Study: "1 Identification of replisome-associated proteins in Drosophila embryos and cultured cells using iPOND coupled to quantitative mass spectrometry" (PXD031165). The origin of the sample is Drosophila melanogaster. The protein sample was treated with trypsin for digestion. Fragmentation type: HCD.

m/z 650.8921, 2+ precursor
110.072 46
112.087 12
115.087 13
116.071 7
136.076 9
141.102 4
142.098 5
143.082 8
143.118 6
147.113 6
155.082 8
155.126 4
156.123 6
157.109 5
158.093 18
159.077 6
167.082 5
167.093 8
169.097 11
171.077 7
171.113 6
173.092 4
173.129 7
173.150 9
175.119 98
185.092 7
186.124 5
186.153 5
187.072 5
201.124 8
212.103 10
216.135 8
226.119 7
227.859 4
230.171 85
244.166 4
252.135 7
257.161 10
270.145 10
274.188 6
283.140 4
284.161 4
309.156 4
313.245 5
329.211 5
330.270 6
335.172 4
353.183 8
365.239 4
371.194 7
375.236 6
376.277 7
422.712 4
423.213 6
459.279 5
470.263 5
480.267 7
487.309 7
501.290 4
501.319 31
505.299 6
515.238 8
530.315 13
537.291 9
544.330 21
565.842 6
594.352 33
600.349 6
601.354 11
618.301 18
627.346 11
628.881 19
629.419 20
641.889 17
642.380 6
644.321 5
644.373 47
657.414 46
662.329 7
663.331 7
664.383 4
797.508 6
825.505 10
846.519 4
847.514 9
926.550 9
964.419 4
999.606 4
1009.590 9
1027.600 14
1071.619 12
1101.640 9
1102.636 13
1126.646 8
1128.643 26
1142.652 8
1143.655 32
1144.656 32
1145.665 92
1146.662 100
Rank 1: LGEK[TMT6plex]PATTVR
Posterior probability: 99%
Runners-up: nothing close
PTMs: a TMT 6/10/11-plex tag on K4 | Calculated mass: 1299.7713 Da | Error: -1.3 ppm | Share of listed intensity explained: 43% | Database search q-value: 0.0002 | Order taken from the database: P5-A6
Peak annotations: 175.119 y1, 274.188 y2, 375.236 y3, 644.373 y6, 501.319 y7^2, 565.842 y8^2, 594.352 y9^2, 171.113 b2, 657.414 b4, 825.505 b6, 926.550 b7, 1027.600 b8, 157.109 y1-18, 158.093 y1-17, 257.161 y2-17, 627.346 y6-17, 1009.590 b8-18, 505.299 b8-18^2, 143.118 a2, 629.419 a4, 797.508 a6, 999.606 a8, 641.889 prec-18^2, 642.380 prec-17^2, 252.135 internal-PAT-18, 270.145 internal-PAT, 371.194 internal-PATT, 470.263 internal-PATTV, 544.330 internal-GEK[TMT6plex], 112.087 R-17 immonium, 230.171 intact tag